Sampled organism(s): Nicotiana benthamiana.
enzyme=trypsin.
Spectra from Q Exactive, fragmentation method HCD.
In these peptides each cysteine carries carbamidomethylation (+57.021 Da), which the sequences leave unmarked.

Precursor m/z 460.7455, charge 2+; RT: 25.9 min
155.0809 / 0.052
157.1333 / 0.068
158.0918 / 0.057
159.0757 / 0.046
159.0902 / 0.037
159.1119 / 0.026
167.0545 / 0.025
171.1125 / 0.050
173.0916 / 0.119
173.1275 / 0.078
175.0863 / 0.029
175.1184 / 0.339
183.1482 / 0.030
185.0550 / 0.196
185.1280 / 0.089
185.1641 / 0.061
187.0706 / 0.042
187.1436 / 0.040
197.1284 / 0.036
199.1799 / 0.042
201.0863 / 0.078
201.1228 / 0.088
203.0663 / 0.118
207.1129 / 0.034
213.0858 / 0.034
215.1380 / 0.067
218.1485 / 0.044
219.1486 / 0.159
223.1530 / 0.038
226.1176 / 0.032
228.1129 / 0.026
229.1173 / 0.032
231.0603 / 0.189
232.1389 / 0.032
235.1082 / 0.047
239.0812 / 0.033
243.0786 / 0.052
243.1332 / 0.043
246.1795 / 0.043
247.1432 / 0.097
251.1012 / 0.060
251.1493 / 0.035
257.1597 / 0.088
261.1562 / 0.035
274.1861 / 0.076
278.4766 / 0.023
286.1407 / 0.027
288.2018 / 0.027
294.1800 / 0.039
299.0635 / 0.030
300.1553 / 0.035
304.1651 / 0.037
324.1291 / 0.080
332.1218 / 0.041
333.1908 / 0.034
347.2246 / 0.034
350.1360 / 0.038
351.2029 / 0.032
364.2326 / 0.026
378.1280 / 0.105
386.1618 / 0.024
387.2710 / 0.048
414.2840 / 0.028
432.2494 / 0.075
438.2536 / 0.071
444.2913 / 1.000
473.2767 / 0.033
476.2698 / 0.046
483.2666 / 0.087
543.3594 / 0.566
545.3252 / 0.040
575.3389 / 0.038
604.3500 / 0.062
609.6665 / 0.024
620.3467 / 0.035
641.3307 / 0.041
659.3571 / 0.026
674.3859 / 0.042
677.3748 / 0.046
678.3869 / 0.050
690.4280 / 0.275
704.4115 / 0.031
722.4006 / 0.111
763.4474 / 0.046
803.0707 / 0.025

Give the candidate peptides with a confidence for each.
* DDFVGIVR 0.99

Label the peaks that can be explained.
444.2913 y_4; 543.3594 y_5; 175.1184 y_1; 690.4280 y_6; 231.0603 b_2; 219.1486 int FV-28; 203.0663 a_2; 378.1280 b_3; 247.1432 int FV; 257.1597 y_2-17; 274.1861 y_2; 158.0918 y_1-17; 171.1125 int GI; 387.2710 y_3; 350.1360 a_3; 304.1651 int FVG